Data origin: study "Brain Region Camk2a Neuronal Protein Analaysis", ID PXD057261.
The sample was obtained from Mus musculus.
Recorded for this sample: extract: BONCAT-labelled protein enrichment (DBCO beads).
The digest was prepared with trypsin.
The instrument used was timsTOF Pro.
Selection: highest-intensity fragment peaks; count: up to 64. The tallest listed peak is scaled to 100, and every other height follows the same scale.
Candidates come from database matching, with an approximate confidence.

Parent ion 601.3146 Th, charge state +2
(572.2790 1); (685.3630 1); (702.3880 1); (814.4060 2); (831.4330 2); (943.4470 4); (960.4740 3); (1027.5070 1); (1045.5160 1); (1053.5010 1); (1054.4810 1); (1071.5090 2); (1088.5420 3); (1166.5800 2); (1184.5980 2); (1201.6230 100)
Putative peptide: LQEELERER
Reliability: confident
Chemical formula: C49H84N16O19
Mass error: +4.0 ppm
Explained intensity: 95%
Cleavages seen: 5 of 8
Source protein: Protein bassoon (Bsn, O88737)
Position in protein: 2398-2406
Measured neutral mass: 1200.615 Da
Fragment assignments: parent+ at 1201.6230 | y7-NH3+ at 943.4470 | y8+ at 1088.5420 | y7+ at 960.4740 | y8-NH3+ at 1071.5090 | y6+ at 831.4330 | y6-NH3+ at 814.4060 | b8+ at 1027.5070 | y4-NH3+ at 572.2790 | y5+ at 702.3880 | y5-NH3+ at 685.3630